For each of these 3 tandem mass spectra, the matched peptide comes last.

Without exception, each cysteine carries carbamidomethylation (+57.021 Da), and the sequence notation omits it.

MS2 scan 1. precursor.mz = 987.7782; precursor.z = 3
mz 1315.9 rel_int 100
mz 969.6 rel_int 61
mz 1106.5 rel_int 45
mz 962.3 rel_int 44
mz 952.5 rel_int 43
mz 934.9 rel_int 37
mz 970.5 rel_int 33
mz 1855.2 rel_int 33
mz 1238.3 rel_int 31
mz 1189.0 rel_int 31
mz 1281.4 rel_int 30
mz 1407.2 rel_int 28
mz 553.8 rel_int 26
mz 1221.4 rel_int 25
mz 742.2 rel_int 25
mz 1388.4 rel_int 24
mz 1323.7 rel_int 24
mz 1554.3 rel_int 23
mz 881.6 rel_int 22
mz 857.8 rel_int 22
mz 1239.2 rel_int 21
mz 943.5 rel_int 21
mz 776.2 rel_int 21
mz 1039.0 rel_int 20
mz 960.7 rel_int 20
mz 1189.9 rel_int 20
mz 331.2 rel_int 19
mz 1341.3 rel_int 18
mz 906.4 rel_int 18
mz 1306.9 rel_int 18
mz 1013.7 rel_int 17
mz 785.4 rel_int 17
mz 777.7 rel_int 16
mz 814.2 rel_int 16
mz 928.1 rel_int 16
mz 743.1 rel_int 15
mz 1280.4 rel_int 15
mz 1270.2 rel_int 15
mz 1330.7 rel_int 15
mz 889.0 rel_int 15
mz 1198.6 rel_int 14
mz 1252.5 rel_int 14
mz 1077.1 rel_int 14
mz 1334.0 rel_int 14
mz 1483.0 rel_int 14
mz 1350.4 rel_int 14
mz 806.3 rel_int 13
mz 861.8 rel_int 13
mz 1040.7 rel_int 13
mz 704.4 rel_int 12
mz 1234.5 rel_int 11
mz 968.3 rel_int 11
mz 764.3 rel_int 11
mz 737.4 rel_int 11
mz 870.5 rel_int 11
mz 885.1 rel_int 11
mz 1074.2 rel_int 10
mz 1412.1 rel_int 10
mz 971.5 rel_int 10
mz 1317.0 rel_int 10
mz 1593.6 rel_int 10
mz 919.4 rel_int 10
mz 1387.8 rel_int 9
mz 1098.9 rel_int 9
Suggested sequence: ADAAEGEVAATAAAAAAAAGEDPGASADNYPSK
Certainty: 90%
Also possible: nothing close
Chemical formula: C122H189N35O51
Error: -4.9 ppm
Explained intensity: 36%
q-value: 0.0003
Observed mass: 2960.313 Da
Labelled peaks:
mz 1315.9 rel_int 100 ann b30 2+
mz 969.6 rel_int 61 ann ?
mz 1106.5 rel_int 45 ann y11
mz 962.3 rel_int 44 ann ?
mz 952.5 rel_int 43 ann y9
mz 934.9 rel_int 37 ann ?
mz 970.5 rel_int 33 ann ?
mz 1855.2 rel_int 33 ann ?
mz 1238.3 rel_int 31 ann ?
mz 1189.0 rel_int 31 ann ?
mz 1281.4 rel_int 30 ann ?
mz 1407.2 rel_int 28 ann ?
mz 553.8 rel_int 26 ann y11 2+
mz 1221.4 rel_int 25 ann y12
mz 742.2 rel_int 25 ann b18 2+
mz 1388.4 rel_int 24 ann y31 2+
mz 1323.7 rel_int 24 ann ?
mz 1554.3 rel_int 23 ann ?
mz 881.6 rel_int 22 ann ?
mz 857.8 rel_int 22 ann ?
mz 1239.2 rel_int 21 ann ?
mz 943.5 rel_int 21 ann ?
mz 776.2 rel_int 21 ann y7-H2O
mz 1039.0 rel_int 20 ann y23 2+
mz 960.7 rel_int 20 ann ?
mz 1189.9 rel_int 20 ann ?
mz 331.2 rel_int 19 ann y3
mz 1341.3 rel_int 18 ann ?
mz 906.4 rel_int 18 ann ?
mz 1306.9 rel_int 18 ann ?
mz 1013.7 rel_int 17 ann ?
mz 785.4 rel_int 17 ann ?
mz 777.7 rel_int 16 ann b19 2+
mz 814.2 rel_int 16 ann b9
mz 928.1 rel_int 16 ann ?
mz 743.1 rel_int 15 ann ?
mz 1280.4 rel_int 15 ann ?
mz 1270.2 rel_int 15 ann ?
mz 1330.7 rel_int 15 ann ?
mz 889.0 rel_int 15 ann ?
mz 1198.6 rel_int 14 ann ?
mz 1252.5 rel_int 14 ann y28 2+ or b15-H2O
mz 1077.1 rel_int 14 ann ?
mz 1334.0 rel_int 14 ann ?
mz 1483.0 rel_int 14 ann ?
mz 1350.4 rel_int 14 ann y13
mz 806.3 rel_int 13 ann b20 2+
mz 861.8 rel_int 13 ann b21-H2O 2+
mz 1040.7 rel_int 13 ann ?
mz 704.4 rel_int 12 ann y14 2+
mz 1234.5 rel_int 11 ann b29 2+
mz 968.3 rel_int 11 ann ?
mz 764.3 rel_int 11 ann ?
mz 737.4 rel_int 11 ann ?
mz 870.5 rel_int 11 ann ?
mz 885.1 rel_int 11 ann ?
mz 1074.2 rel_int 10 ann y24 2+
mz 1412.1 rel_int 10 ann ?
mz 971.5 rel_int 10 ann ?
mz 1317.0 rel_int 10 ann ?
mz 1593.6 rel_int 10 ann ?
mz 919.4 rel_int 10 ann b22-H2O 2+
mz 1387.8 rel_int 9 ann ?
mz 1098.9 rel_int 9 ann ?

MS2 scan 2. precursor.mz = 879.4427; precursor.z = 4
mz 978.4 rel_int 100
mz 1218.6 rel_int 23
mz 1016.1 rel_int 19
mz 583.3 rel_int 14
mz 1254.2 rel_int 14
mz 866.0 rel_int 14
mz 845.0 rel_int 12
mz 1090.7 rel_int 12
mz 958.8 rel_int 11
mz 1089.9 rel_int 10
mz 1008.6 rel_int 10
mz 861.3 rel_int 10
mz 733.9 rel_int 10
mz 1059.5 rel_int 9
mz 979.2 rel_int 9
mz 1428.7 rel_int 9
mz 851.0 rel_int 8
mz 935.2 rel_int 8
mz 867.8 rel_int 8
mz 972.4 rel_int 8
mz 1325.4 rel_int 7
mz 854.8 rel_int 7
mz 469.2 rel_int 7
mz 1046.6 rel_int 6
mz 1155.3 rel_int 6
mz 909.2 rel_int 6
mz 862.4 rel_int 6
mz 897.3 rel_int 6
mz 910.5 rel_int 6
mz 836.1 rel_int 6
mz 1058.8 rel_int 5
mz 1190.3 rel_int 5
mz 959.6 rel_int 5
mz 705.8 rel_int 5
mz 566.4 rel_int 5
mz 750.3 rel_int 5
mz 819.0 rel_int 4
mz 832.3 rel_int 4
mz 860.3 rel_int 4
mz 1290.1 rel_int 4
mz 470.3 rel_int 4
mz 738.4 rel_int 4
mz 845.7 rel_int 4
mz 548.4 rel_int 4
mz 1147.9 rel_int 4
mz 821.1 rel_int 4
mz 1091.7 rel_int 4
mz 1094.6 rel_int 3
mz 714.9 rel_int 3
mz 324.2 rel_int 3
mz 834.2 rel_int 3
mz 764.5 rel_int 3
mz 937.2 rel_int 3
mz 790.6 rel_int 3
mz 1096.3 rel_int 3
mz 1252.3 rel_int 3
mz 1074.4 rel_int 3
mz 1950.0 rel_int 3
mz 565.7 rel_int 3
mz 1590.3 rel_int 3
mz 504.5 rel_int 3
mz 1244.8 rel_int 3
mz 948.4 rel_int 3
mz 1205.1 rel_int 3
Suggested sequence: NPEEIPWAAAGAEYVVESTGVFTDKDKAAAHLK
Certainty: 90%
Also possible: nothing close
Chemical formula: C158H240N40O51
Error: +0.0 ppm
Explained intensity: 49%
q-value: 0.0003
Observed mass: 3513.742 Da
Labelled peaks:
mz 978.4 rel_int 100 ann y28 3+
mz 1218.6 rel_int 23 ann y23 2+
mz 1016.1 rel_int 19 ann y29 3+
mz 583.3 rel_int 14 ann b5
mz 1254.2 rel_int 14 ann y24 2+
mz 866.0 rel_int 14 ann ?
mz 845.0 rel_int 12 ann y16 2+
mz 1090.7 rel_int 12 ann ?
mz 958.8 rel_int 11 ann y18 2+
mz 1089.9 rel_int 10 ann y20 2+
mz 1008.6 rel_int 10 ann y19 2+ or b9
mz 861.3 rel_int 10 ann ?
mz 733.9 rel_int 10 ann ?
mz 1059.5 rel_int 9 ann ?
mz 979.2 rel_int 9 ann ?
mz 1428.7 rel_int 9 ann ?
mz 851.0 rel_int 8 ann ?
mz 935.2 rel_int 8 ann ?
mz 867.8 rel_int 8 ann ?
mz 972.4 rel_int 8 ann ?
mz 1325.4 rel_int 7 ann y26 2+
mz 854.8 rel_int 7 ann ?
mz 469.2 rel_int 7 ann ?
mz 1046.6 rel_int 6 ann ?
mz 1155.3 rel_int 6 ann ?
mz 909.2 rel_int 6 ann ?
mz 862.4 rel_int 6 ann ?
mz 897.3 rel_int 6 ann ?
mz 910.5 rel_int 6 ann ?
mz 836.1 rel_int 6 ann ?
mz 1058.8 rel_int 5 ann ?
mz 1190.3 rel_int 5 ann y22 2+
mz 959.6 rel_int 5 ann ?
mz 705.8 rel_int 5 ann ?
mz 566.4 rel_int 5 ann b5-NH3
mz 750.3 rel_int 5 ann ?
mz 819.0 rel_int 4 ann ?
mz 832.3 rel_int 4 ann ?
mz 860.3 rel_int 4 ann y25 3+
mz 1290.1 rel_int 4 ann ?
mz 470.3 rel_int 4 ann ?
mz 738.4 rel_int 4 ann y7
mz 845.7 rel_int 4 ann ?
mz 548.4 rel_int 4 ann ?
mz 1147.9 rel_int 4 ann ?
mz 821.1 rel_int 4 ann ?
mz 1091.7 rel_int 4 ann ?
mz 1094.6 rel_int 3 ann ?
mz 714.9 rel_int 3 ann ?
mz 324.2 rel_int 3 ann b3-NH3
mz 834.2 rel_int 3 ann ?
mz 764.5 rel_int 3 ann ?
mz 937.2 rel_int 3 ann ?
mz 790.6 rel_int 3 ann ?
mz 1096.3 rel_int 3 ann ?
mz 1252.3 rel_int 3 ann ?
mz 1074.4 rel_int 3 ann ?
mz 1950.0 rel_int 3 ann ?
mz 565.7 rel_int 3 ann ?
mz 1590.3 rel_int 3 ann ?
mz 504.5 rel_int 3 ann ?
mz 1244.8 rel_int 3 ann ?
mz 948.4 rel_int 3 ann b18-H2O 2+
mz 1205.1 rel_int 3 ann ?

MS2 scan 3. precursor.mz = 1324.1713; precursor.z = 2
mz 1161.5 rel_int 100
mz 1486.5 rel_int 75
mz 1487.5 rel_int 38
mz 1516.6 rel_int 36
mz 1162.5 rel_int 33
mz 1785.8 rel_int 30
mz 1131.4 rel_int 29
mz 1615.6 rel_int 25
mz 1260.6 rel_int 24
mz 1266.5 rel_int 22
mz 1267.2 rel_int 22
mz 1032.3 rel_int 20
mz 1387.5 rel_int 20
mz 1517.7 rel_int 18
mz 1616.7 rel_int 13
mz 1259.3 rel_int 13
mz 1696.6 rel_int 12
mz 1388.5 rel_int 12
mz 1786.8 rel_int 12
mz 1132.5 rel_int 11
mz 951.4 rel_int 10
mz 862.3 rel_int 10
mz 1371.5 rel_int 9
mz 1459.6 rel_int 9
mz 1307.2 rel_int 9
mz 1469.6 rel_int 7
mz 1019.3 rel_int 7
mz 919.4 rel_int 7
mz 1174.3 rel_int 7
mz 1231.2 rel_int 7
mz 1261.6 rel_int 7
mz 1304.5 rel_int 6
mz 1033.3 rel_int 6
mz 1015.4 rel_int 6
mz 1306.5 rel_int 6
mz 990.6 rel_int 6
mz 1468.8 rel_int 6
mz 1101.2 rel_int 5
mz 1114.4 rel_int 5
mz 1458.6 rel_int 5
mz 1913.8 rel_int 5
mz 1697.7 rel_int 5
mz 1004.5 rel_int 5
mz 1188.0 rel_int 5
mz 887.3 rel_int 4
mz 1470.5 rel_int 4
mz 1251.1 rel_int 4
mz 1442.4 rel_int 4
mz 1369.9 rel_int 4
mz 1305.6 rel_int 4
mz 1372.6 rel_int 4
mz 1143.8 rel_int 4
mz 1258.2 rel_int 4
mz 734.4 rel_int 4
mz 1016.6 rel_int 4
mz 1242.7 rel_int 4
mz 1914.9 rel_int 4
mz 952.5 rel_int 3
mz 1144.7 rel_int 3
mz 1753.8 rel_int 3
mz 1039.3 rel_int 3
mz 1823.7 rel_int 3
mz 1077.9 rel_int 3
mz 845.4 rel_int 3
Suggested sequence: DANFYGGHGIVGAQVPLGCGLAFAQK
Certainty: 99%
Also possible: nothing close
Chemical formula: C119H179N33O34S
Error: +10.1 ppm
Explained intensity: 81%
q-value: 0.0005
Observed mass: 2646.328 Da
Labelled peaks:
mz 1161.5 rel_int 100 ann y11
mz 1486.5 rel_int 75 ann b15
mz 1487.5 rel_int 38 ann b15 M+1
mz 1516.6 rel_int 36 ann y15
mz 1162.5 rel_int 33 ann y11 M+1
mz 1785.8 rel_int 30 ann y18
mz 1131.4 rel_int 29 ann b11
mz 1615.6 rel_int 25 ann y16
mz 1260.6 rel_int 24 ann y12
mz 1266.5 rel_int 22 ann y25 2+
mz 1267.2 rel_int 22 ann ?
mz 1032.3 rel_int 20 ann b10
mz 1387.5 rel_int 20 ann b14
mz 1517.7 rel_int 18 ann y15 M+1
mz 1616.7 rel_int 13 ann y16 M+1
mz 1259.3 rel_int 13 ann b13
mz 1696.6 rel_int 12 ann b17
mz 1388.5 rel_int 12 ann b14 M+1
mz 1786.8 rel_int 12 ann y18 M+1
mz 1132.5 rel_int 11 ann b11 M+1
mz 951.4 rel_int 10 ann y9
mz 862.3 rel_int 10 ann b8
mz 1371.5 rel_int 9 ann y13-NH3
mz 1459.6 rel_int 9 ann y14
mz 1307.2 rel_int 9 ann ?
mz 1469.6 rel_int 7 ann b15-NH3
mz 1019.3 rel_int 7 ann ?
mz 919.4 rel_int 7 ann ?
mz 1174.3 rel_int 7 ann ?
mz 1231.2 rel_int 7 ann ?
mz 1261.6 rel_int 7 ann y12 M+1
mz 1304.5 rel_int 6 ann ?
mz 1033.3 rel_int 6 ann b10 M+1
mz 1015.4 rel_int 6 ann ?
mz 1306.5 rel_int 6 ann ?
mz 990.6 rel_int 6 ann y20 2+
mz 1468.8 rel_int 6 ann ?
mz 1101.2 rel_int 5 ann ?
mz 1114.4 rel_int 5 ann b11-NH3
mz 1458.6 rel_int 5 ann a15
mz 1913.8 rel_int 5 ann b19
mz 1697.7 rel_int 5 ann b17 M+1
mz 1004.5 rel_int 5 ann ?
mz 1188.0 rel_int 5 ann ?
mz 887.3 rel_int 4 ann ?
mz 1470.5 rel_int 4 ann b15-NH3 M+1
mz 1251.1 rel_int 4 ann ?
mz 1442.4 rel_int 4 ann ?
mz 1369.9 rel_int 4 ann ?
mz 1305.6 rel_int 4 ann ?
mz 1372.6 rel_int 4 ann y13-NH3 M+1
mz 1143.8 rel_int 4 ann ?
mz 1258.2 rel_int 4 ann ?
mz 734.4 rel_int 4 ann ?
mz 1016.6 rel_int 4 ann ?
mz 1242.7 rel_int 4 ann ?
mz 1914.9 rel_int 4 ann b19 M+1
mz 952.5 rel_int 3 ann y9 M+1
mz 1144.7 rel_int 3 ann ?
mz 1753.8 rel_int 3 ann b18
mz 1039.3 rel_int 3 ann ?
mz 1823.7 rel_int 3 ann ?
mz 1077.9 rel_int 3 ann ?
mz 845.4 rel_int 3 ann ?

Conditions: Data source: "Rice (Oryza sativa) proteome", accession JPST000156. Sample origin: Oryza sativa. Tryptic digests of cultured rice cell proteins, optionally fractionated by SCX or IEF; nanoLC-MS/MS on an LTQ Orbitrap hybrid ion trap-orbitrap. Digestion of the proteins employed trypsin. MS used: LTQ Orbitrap. The fragment scans are low resolution (about ±0.5 m/z).